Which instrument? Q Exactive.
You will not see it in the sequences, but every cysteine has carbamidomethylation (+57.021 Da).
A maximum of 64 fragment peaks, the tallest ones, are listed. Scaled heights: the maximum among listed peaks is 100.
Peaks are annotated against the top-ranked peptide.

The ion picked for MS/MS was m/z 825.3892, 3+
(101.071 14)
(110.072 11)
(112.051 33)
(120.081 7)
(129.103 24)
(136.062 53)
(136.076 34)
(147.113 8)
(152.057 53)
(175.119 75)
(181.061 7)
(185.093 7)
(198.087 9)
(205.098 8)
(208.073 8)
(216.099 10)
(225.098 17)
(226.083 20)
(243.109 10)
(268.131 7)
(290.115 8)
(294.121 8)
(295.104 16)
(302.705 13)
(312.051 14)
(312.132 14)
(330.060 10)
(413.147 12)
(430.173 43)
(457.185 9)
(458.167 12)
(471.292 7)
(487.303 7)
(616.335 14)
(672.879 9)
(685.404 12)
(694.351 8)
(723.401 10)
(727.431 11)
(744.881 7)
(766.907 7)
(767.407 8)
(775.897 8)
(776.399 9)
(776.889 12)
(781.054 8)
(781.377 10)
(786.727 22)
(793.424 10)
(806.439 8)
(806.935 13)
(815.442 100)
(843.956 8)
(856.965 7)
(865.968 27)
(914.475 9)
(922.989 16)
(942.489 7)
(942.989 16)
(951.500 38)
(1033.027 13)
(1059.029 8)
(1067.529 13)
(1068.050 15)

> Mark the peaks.
y(1): 175.119
y(4): 487.303
y(6): 685.404
y(11)²⁺: 616.335
y(12)²⁺: 672.879
y(13)²⁺: 723.401
y(14)²⁺: 766.907
y(15)²⁺: 815.442
y(16)²⁺: 865.968
y(17)²⁺: 922.989
y(18)²⁺: 951.500
y(19)²⁺: 1033.027
b(2): 243.109
y(15)-H2O²⁺: 806.439
y(15)-NH3²⁺: 806.935
y(16)-H2O²⁺: 856.965
y(17)-NH3²⁺: 914.475
y(18)-H2O²⁺: 942.489
y(18)-NH3²⁺: 942.989
b(2)-H2O: 225.098
b(2)-NH3: 226.083
b(3)-H3PO4: 312.132
a(1): 101.071
int PS: 185.093
int NT-H2O: 198.087
int NT: 216.099
immonium Y: 136.076
y(14)²⁺ 13C: 767.407

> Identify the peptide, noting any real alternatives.
QNS(ph)YGNTPSTISMTARPTPSKR - 0.99

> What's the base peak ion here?
For m/z 815.442, the assignment is y(15)²⁺: the last 15 residues (PSTISMTARPTPSKR), charge 2+.

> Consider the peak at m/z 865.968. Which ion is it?
The ion observed at m/z 865.968 is y(16)²⁺. It represents the last 16 residues (TPSTISMTARPTPSKR), charge 2+.

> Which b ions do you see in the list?
b2.